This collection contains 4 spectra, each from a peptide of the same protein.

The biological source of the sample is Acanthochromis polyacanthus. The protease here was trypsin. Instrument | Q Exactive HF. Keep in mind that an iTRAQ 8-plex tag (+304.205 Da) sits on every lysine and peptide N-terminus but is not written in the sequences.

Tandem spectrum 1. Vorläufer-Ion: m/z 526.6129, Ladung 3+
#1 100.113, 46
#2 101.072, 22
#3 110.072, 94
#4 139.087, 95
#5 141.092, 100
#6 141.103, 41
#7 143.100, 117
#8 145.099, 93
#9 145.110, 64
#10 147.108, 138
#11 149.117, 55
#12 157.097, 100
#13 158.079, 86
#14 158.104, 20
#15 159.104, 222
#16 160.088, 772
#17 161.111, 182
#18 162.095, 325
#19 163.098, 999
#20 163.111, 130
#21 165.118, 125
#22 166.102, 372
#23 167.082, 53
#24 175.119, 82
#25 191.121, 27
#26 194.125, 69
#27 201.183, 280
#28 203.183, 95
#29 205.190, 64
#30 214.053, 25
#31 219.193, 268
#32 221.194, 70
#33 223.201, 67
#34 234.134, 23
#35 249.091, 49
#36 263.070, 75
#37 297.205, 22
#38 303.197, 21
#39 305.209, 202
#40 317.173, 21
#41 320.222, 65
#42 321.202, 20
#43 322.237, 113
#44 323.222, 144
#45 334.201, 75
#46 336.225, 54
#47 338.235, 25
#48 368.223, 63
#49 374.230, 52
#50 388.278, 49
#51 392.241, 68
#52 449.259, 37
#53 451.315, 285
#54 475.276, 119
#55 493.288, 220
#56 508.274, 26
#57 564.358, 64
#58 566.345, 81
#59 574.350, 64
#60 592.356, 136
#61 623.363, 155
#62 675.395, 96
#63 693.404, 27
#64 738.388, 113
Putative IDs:
1. STVTM[Oxidation]DGDK 99%
Fragment annotation:
451.315: y1
493.288: b2
305.209: cleaved tag
623.363: y3
592.356: b3
475.276: b2-H2O
738.388: y4
675.395: b4-H2O
566.345: y2
392.241: b1
564.358: a3
574.350: b3-H2O
693.404: b4

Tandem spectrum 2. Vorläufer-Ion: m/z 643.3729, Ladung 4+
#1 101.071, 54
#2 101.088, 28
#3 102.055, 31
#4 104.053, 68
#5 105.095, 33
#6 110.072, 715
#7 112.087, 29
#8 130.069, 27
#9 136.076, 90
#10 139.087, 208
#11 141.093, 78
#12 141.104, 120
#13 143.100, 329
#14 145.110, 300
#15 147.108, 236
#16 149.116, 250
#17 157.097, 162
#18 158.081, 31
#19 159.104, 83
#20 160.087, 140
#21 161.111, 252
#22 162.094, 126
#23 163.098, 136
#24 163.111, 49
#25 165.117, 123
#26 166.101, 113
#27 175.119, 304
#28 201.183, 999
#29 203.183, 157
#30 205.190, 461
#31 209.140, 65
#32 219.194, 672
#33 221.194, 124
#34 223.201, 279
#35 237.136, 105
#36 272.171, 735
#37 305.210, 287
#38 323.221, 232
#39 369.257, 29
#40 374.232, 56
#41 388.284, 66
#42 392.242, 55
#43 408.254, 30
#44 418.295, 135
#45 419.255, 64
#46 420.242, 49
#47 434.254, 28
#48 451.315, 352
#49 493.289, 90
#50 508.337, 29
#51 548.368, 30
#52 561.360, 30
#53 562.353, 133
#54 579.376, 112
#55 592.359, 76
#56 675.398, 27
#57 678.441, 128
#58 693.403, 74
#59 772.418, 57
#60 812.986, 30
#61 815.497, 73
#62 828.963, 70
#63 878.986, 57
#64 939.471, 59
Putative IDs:
1. STVTMDGDKLVHVQK 99%
Fragment annotation:
110.072: imm. H
451.315: y1
305.210: cleaved tag
562.353: y2-NH3
678.441: y3
579.376: y2
493.289: b2
592.359: b3
693.403: b4
815.497: y4
828.963: b10++
104.053: imm. M
939.471: b6
772.418: b9++
392.242: b1
101.071: imm. Q
408.254: y4++
561.360: y2-H2O
675.398: b4-H2O

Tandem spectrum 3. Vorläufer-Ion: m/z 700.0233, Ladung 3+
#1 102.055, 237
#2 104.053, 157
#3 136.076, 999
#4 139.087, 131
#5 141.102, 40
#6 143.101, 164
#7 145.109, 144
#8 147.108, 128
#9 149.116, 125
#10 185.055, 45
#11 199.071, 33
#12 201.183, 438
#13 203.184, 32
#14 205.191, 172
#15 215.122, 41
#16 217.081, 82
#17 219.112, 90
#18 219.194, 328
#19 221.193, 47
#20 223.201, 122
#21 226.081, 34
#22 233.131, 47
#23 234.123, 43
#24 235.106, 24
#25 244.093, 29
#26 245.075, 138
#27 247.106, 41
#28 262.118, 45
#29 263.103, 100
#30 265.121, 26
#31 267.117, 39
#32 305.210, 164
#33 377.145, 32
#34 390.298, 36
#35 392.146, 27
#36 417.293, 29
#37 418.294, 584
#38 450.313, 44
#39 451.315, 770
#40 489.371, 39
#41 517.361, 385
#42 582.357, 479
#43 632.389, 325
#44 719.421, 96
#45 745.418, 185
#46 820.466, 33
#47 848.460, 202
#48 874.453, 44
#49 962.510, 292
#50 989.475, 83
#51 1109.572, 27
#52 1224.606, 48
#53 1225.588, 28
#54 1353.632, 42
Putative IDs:
1. LVDSENFDEYMK 99%
Fragment annotation:
136.076: imm. Y
451.315: y1
418.294: b1
582.357: y2
517.361: b2
632.389: b3
962.510: b6
102.055: imm. E
848.460: b5
745.418: y3
305.210: cleaved tag
104.053: imm. M
245.075: DE internal
263.103: FD internal
719.421: b4
217.081: SE internal
1224.606: b8
262.118: NF internal
874.453: y4
234.123: NF-CO internal
1353.632: b9
489.371: a2
390.298: a1
226.081: EN-H2O internal
199.071: SE-H2O internal
820.466: a5
377.145: NFD internal
244.093: EN internal
392.146: FDE internal
1109.572: b7
235.106: FD-CO internal

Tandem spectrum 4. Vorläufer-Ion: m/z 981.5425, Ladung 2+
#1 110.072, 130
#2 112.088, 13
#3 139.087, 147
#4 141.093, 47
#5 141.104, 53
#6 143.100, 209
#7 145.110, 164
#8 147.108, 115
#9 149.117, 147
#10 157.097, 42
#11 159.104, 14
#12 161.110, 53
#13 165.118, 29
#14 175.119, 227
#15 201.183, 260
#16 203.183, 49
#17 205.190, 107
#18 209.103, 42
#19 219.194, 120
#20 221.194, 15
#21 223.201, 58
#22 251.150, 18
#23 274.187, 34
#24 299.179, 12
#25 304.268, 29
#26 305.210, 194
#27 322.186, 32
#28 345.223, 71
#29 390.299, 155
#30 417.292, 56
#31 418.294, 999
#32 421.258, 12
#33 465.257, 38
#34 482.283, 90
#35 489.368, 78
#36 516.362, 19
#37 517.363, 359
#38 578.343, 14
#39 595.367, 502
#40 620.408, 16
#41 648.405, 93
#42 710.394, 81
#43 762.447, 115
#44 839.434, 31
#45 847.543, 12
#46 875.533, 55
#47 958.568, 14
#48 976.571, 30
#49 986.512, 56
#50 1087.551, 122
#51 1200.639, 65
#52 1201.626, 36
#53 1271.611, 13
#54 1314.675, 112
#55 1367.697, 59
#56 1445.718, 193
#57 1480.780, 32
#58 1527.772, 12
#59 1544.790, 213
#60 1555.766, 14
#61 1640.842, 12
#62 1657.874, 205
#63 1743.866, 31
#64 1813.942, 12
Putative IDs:
1. LVMNLTFEDIHAVR 99%
Fragment annotation:
418.294: b1
595.367: y5
517.363: b2
175.119: y1
1544.790: y13
305.210: cleaved tag
1445.718: y12
390.299: a1
110.072: imm. H
1087.551: y9
762.447: b4
1314.675: y11
648.405: b3
482.283: y4
710.394: y6
489.368: a2
345.223: y3
1200.639: y10
986.512: y8
875.533: b5
209.103: HA internal
465.257: y4-NH3
274.187: y2
322.186: IHA internal
839.434: y7
976.571: b6
251.150: IH internal
620.408: a3
958.568: b6-H2O
578.343: y5-NH3
112.088: imm. R-NH3
1527.772: y13-NH3
421.258: IHAV internal

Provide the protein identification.
Cellular retinoic acid-binding protein 1 (A0A3Q1GP87).

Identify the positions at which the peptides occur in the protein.
LVDSENFDEYMK (11-22), STVTMDGDK (83-91), STVTMDGDKLVHVQK (83-97), LVMNLTFEDIHAVR (114-127).

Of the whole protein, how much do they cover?
The peptides include 41 of the 132 residues of the protein (31%).